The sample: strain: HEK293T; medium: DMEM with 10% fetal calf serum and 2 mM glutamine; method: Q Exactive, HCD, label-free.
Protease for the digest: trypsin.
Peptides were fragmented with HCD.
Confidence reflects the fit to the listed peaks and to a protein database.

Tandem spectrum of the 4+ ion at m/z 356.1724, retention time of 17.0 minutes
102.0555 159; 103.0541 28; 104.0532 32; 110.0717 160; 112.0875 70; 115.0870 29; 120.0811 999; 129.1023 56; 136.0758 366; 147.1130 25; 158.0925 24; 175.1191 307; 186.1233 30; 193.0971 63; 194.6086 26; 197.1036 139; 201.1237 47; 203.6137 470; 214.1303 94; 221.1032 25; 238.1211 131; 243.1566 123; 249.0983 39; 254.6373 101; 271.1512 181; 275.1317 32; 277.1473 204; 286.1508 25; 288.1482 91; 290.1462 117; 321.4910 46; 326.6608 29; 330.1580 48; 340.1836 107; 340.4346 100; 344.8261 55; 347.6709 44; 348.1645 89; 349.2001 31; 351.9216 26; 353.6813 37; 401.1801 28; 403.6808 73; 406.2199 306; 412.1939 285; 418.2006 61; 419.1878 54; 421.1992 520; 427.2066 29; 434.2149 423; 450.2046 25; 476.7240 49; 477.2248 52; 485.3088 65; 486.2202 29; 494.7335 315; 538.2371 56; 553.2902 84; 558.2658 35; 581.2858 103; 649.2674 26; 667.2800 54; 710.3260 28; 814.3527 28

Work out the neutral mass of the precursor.
M = (m/z − 1.00728) × 4 = 1420.660 Da.

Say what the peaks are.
{"102.0555": "immonium E", "110.0717": "immonium H", "112.0875": "immonium R-NH3", "120.0811": "immonium F", "136.0758": "immonium Y", "158.0925": "y(1)-NH3", "175.1191": "y(1)", "197.1036": "b(2)-NH3", "214.1303": "b(2)", "238.1211": "y(5) 3+", "243.1566": "a(3)", "271.1512": "b(3)", "286.1508": "int(RE)", "288.1482": "y(4) 2+", "290.1462": "y(2)", "330.1580": "y(7) 3+", "347.6709": "y(5)-H2O 2+", "348.1645": "y(5)-NH3 2+", "401.1801": "y(3)-H2O", "406.2199": "a(4)", "412.1939": "y(6)-H2O 2+", "419.1878": "y(3)", "421.1992": "y(6) 2+", "434.2149": "b(4)", "486.2202": "y(7)-NH3 2+", "494.7335": "y(7) 2+", "538.2371": "int(HRED)", "553.2902": "a(5)", "558.2658": "y(4)-NH3", "581.2858": "b(5)", "710.3260": "b(6)"}

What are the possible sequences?
GRGYFEHREDR [0.99]